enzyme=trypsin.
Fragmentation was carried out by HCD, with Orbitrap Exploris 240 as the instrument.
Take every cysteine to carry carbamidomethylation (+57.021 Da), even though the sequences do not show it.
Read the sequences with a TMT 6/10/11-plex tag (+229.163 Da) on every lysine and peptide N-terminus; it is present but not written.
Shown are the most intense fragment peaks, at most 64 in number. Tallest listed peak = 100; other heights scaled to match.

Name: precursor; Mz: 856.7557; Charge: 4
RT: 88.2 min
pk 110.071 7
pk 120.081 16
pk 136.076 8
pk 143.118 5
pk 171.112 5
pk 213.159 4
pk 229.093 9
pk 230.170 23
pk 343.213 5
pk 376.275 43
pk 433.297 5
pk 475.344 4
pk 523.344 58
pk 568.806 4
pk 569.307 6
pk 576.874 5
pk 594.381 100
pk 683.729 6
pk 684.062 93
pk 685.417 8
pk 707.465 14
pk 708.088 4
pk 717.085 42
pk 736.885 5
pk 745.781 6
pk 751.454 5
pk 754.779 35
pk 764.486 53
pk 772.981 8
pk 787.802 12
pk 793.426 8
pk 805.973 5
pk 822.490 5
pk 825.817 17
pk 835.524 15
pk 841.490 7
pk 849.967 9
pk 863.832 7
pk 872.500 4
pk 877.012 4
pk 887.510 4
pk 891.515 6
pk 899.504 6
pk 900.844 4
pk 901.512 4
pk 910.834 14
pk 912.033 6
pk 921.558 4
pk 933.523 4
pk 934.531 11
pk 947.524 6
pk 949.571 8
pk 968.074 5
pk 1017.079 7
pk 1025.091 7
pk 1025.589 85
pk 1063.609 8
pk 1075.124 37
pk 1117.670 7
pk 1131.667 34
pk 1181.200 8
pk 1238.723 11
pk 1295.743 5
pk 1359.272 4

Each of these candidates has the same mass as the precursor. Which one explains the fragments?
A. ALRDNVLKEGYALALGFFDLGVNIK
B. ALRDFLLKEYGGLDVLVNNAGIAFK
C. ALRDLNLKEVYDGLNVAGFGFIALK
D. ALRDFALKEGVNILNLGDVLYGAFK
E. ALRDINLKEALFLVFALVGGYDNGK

B fits best. Number of matched b and y ions: 3 for A, 24 for B, 3 for C, 5 for D and 5 for E.

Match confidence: very strong
Matched peaks: 376.275 [y1 +K] | 523.344 [y2 +F] | 594.381 [y3 +A] | 707.465 [y4 +I] | 764.486 [y5 +G] | 835.524 [y6 +A] | 949.571 [y7 +N] | 1063.609 [y8 +N] | 685.417 [b4] | 343.213 [b4++] | 772.981 [b9++] | 968.074 [b13++] | 1025.589 [b14++ +D] | 684.062 [b14+++] | 1075.124 [b15++ +V] | 717.085 [b15+++] | 1131.667 [b16++ +L] | 754.779 [b16+++] | 1181.200 [b17++ +V] | 787.802 [b17+++] | 825.817 [b18+++ +N] | 863.832 [b19+++ +N] | 887.510 [b20+++ +A] | 1359.272 [b21++ +G] | 1017.079 [b14-NH3++] | 143.118 [int. GL-CO] | 171.112 [int. GL] | 213.159 [int. VL] | 229.093 [int. NN] | 120.081 [imm. F] | 136.076 [imm. Y] | 230.170 [whole tag]